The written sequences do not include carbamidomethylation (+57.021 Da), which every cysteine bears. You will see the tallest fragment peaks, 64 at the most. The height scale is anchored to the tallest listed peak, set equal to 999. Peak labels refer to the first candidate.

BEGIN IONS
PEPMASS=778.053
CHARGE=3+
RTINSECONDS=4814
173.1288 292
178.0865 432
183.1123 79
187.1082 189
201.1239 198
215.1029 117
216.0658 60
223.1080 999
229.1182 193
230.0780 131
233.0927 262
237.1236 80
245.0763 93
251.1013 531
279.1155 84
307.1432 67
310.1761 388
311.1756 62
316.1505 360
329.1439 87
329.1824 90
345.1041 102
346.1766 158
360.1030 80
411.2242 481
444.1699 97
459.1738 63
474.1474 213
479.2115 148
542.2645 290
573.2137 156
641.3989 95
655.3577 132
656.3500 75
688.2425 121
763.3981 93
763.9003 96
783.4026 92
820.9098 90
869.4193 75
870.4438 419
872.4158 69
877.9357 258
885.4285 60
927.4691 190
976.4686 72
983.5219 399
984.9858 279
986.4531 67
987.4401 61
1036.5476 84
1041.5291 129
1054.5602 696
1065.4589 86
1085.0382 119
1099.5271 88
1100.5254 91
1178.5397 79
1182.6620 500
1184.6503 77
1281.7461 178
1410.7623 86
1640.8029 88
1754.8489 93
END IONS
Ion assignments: 173.1288: int. SL-CO | 183.1123: int. SL-H2O | 187.1082: int. DV-CO | 201.1239: int. SL | 215.1029: int. DV | 223.1080: a2 | 229.1182: int. LD | 230.0780: int. ND | 233.0927: b2-H2O | 245.0763: int. DE | 251.1013: b2 | 310.1761: y2 | 316.1505: int. SLD | 329.1439: int. DVN | 329.1824: int. LSQ | 345.1041: int. NDD | 346.1766: b3-H2O | 360.1030: int. DDE | 411.2242: y3 | 444.1699: int. DVND | 459.1738: int. DDEV | 474.1474: int. NDDE | 479.2115: b4 | 542.2645: y4 | 655.3577: y5 | 763.3981: y13(2+) | 763.9003: y13(2+)+i | 783.4026: y6 | 820.9098: y14(2+) | 869.4193: y15-NH3(2+) | 870.4438: y7 | 877.9357: y15(2+) | 927.4691: y16(2+) | 976.4686: y17-NH3(2+) | 983.5219: y8 | 984.9858: y17(2+) | 1036.5476: y9-H2O | 1041.5291: y18(2+) | 1054.5602: y9 | 1085.0382: y19(2+) | 1182.6620: y10 | 1281.7461: y11 | 1410.7623: y12 | 1640.8029: y14 | 1754.8489: y15
Sequence: YSLDVNDDEVKALSQLMTYK (firm)
Chemical formula: C102H162N24O36S | Calculated mass: 2331.1304 Da | Matched intensity: 84% | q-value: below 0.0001 | Observed mass: 2331.137 Da | Residues whose order the peaks leave open: Y19-K20

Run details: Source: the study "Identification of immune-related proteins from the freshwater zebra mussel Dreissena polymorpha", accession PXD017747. The sample is from Dreissena polymorpha. Proteins were digested with trypsin. For these measurements the instrument was Q Exactive HF.